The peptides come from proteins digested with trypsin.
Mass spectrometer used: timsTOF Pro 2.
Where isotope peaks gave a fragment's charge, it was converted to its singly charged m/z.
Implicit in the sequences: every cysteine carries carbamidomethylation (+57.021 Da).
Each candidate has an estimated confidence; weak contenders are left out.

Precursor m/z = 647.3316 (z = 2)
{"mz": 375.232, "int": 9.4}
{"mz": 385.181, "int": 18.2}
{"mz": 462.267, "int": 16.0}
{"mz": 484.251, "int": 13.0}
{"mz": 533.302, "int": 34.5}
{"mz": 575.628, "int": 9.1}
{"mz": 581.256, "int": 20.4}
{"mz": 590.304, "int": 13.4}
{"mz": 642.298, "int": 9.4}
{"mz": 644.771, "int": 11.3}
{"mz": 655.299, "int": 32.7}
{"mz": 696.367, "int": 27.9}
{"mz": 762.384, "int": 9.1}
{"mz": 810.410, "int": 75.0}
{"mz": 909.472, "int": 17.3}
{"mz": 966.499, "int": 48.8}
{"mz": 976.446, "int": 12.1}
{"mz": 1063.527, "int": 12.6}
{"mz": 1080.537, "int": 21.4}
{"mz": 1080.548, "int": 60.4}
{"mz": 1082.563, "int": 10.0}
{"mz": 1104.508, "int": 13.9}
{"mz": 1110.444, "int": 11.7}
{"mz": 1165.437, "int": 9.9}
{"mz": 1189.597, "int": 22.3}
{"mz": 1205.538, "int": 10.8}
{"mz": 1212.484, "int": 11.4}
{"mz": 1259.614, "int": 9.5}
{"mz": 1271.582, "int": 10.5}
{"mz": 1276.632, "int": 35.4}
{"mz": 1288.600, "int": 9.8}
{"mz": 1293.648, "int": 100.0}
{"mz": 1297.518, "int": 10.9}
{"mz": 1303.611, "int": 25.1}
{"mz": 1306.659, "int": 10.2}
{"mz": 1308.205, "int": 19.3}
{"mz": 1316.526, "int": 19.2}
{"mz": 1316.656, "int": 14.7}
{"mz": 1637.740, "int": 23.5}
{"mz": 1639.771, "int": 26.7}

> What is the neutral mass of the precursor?
Using (m/z − 1.00728) × 2, the mass is 1292.649 Da.

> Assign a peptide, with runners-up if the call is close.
{"NVNGVNYASVTR": "secure, 99%"}

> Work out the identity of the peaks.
[(375.232, "y3 +VTR"), (462.267, "y4 +S"), (533.302, "y5 +A"), (696.367, "y6 +Y"), (810.410, "y7 +N"), (909.472, "y8 +V"), (966.499, "y9 +G"), (1080.548, "y10 +N"), (590.304, "y11 2+ +V"), (385.181, "b4"), (484.251, "b5 +V"), (1063.527, "y10-NH3"), (1293.648, "prec")]

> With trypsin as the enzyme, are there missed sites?
Count: 0.

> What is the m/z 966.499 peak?
m/z 966.499 corresponds to y9, i.e. the last 9 residues (GVNYASVTR), charge 1+.

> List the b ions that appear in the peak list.
b4 and b5.

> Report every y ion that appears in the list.
y3, y4, y5, y6, y7, y8, y9, y10 and y11.